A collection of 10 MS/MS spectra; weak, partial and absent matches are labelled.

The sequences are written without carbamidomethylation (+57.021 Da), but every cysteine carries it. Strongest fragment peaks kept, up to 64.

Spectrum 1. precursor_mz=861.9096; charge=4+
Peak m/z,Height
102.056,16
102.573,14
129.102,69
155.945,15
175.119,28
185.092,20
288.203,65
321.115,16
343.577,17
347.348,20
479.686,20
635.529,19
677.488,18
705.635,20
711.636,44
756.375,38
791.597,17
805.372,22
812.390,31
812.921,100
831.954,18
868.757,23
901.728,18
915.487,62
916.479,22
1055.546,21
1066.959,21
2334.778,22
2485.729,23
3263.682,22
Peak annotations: no ion series assigned
Call: unassigned

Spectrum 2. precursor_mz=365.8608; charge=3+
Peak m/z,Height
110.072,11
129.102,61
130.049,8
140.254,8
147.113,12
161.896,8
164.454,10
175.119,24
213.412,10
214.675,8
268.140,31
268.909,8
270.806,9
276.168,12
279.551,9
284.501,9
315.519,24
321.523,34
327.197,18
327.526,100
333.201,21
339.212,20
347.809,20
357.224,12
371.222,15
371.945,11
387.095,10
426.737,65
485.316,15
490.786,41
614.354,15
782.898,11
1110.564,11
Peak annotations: no ion series assigned
Call: none found

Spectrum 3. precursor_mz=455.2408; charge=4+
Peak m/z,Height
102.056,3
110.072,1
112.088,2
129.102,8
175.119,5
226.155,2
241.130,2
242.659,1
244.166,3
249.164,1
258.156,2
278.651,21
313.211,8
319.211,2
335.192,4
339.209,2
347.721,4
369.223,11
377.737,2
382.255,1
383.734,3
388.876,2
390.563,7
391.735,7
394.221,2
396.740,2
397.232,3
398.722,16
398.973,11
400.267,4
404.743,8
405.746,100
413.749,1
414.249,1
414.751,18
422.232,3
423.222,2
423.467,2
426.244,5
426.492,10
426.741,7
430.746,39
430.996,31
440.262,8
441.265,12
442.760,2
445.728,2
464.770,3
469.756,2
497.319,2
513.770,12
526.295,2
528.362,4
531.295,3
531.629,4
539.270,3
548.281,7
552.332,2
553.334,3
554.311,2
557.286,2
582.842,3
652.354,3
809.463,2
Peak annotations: no ion series assigned
Call: no peptide assigned

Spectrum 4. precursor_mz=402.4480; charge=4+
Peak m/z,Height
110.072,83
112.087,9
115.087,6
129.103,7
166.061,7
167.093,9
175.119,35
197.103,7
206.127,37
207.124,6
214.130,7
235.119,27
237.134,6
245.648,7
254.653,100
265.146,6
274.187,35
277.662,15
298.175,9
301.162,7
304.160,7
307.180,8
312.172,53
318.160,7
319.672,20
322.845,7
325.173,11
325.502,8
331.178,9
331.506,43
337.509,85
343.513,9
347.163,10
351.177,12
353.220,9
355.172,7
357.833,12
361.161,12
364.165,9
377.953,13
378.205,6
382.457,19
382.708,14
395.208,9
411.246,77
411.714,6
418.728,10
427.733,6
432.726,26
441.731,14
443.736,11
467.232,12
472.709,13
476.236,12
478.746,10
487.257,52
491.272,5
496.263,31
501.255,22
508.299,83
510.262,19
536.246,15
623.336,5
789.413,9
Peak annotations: imm(H) 110.072, imm(R-NH3) 112.087, y1 175.119, b2-NH3 197.103, y3(2+) 206.127, int. HP-CO 207.124, b2 214.130, int. HP 235.119, int. HV 237.134, y4(2+) 254.653, y2 274.187, b5(2+) 277.662, b3 301.162, b6-H3PO4(2+) 312.172, b6(2+) 361.161, precursor-H3PO4(4+) 377.953, precursor-H3PO4(4+) isotope 378.205, y7(2+) 395.208, y3 411.246, b9-H3PO4(2+) 432.726, y8(2+) 443.736, b9-H2O(2+) 472.709, y4-NH3 491.272, b10-H3PO4(2+) 501.255, y4 508.299, b6-H3PO4 623.336, y7 789.413
Call: GRSPRS[Phospho]PSGHPHVR (prob. 80%); alternatively GRS[Phospho]PRSPSGHPHVR (prob. 20%)

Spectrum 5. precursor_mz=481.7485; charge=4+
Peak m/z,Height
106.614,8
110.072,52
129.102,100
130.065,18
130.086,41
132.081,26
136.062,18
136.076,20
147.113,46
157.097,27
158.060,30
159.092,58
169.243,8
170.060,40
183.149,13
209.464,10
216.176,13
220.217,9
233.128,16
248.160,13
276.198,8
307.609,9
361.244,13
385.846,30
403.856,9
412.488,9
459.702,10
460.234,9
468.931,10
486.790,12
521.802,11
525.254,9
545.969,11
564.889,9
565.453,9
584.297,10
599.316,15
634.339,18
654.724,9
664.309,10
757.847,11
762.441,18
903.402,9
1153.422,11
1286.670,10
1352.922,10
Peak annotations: no ion series assigned
Call: unknown

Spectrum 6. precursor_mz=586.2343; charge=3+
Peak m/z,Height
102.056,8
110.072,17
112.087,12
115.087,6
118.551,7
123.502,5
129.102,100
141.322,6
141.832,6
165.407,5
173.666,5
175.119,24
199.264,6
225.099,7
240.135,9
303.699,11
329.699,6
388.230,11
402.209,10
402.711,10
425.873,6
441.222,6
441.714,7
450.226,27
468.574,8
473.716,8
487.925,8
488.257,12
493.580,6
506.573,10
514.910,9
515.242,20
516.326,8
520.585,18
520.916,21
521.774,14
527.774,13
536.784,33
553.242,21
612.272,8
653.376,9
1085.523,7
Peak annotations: no ion series assigned
Call: unidentified

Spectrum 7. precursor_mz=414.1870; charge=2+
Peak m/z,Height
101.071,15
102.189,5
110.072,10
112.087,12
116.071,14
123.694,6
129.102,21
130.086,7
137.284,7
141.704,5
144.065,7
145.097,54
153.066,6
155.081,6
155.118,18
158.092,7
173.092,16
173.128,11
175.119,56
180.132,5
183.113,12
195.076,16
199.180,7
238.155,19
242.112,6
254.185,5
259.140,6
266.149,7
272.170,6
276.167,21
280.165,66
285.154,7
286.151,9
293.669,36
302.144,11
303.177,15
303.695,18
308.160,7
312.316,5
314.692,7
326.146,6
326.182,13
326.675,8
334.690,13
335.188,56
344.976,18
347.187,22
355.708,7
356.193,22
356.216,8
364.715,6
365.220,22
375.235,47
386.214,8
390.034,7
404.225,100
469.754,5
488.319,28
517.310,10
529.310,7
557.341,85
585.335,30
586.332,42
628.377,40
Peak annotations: imm(R-NH3) 112.087, y1-NH3 158.092, y1 175.119, y3 375.235, y5-H3PO4 557.341
Call: GDLS[Phospho]SIR (prob. 95%)

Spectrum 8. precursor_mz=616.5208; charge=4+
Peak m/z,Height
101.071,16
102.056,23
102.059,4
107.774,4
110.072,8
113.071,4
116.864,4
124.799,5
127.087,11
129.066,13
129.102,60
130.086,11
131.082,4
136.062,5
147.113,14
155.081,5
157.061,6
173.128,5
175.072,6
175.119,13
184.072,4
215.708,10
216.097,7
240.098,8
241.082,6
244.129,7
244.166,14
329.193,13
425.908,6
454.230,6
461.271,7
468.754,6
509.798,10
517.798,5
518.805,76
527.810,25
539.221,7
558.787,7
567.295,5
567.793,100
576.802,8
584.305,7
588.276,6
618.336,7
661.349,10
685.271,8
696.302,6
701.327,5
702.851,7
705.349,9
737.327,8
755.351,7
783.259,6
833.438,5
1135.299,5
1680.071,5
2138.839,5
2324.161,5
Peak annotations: no ion series assigned
Call: unidentified

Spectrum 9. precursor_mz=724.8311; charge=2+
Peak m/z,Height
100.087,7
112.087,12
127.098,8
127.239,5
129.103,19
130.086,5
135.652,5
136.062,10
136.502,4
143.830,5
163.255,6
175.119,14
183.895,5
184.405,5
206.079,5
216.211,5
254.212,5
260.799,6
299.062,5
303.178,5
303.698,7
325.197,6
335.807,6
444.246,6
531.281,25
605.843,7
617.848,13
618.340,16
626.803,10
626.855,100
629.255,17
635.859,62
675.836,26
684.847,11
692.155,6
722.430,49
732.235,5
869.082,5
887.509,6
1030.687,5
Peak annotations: no ion series assigned
Call: not identified

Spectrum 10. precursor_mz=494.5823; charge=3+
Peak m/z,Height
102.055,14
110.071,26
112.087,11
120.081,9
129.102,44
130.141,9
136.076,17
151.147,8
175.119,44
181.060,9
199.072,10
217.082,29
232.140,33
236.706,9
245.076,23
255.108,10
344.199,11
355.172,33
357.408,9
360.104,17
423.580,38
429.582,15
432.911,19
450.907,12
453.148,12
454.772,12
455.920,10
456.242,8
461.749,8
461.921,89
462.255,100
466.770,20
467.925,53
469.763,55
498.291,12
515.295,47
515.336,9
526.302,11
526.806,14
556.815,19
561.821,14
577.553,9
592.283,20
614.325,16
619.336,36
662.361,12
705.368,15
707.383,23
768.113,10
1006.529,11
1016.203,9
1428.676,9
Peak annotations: no ion series assigned
Call: none found

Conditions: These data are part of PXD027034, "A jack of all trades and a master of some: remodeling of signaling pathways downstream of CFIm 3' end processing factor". Origin (species): Homo sapiens. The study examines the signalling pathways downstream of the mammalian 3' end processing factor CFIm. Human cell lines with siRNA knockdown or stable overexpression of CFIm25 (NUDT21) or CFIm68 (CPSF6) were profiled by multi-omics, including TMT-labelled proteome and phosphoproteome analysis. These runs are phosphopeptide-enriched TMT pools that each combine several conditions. The peptides were measured on Q Exactive HF.